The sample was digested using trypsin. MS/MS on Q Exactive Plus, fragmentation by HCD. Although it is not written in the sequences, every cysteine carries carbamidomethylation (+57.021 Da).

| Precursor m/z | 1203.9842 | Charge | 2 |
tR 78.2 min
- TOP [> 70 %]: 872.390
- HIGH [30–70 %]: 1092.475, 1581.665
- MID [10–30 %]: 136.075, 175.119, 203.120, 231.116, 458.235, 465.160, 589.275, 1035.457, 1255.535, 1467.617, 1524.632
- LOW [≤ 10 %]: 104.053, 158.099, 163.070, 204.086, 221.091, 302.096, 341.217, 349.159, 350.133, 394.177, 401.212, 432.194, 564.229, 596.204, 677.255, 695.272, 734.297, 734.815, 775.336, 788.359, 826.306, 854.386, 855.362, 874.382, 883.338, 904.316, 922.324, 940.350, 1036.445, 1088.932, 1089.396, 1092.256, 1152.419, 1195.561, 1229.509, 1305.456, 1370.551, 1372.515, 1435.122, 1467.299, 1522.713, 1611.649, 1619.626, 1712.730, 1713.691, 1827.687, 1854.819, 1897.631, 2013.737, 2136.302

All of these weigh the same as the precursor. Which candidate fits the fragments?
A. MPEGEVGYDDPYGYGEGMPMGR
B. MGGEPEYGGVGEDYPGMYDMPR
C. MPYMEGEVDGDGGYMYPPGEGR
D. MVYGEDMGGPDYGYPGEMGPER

MVYGEDMGGPDYGYPGEMGPER, option D.

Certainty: very high, 99%
Peak annotations: y8 = 872.390, y10 = 1092.475, y15 = 1581.665, y13 = 1467.617, y11 = 1255.535, internal YGED = 465.160, y5 = 589.275, y14 = 1524.632, y4 = 458.235, a2 = 203.120, b2 = 231.116, Imm-Y = 136.075, y1 = 175.119, y9 = 1035.457, internal YGE = 350.133, b6 = 695.272, y3 = 401.212, y7 = 775.336, b9 = 940.350, y8-NH3 = 855.362, b11 = 1152.419, b6-H2O = 677.255, b3 = 394.177, internal YG = 221.091, b13 = 1372.515, internal GED = 302.096, b7 = 826.306, y12 = 1370.551, b8 = 883.338, y20++ = 1088.932, Imm-M = 104.053, y8-H2O = 854.386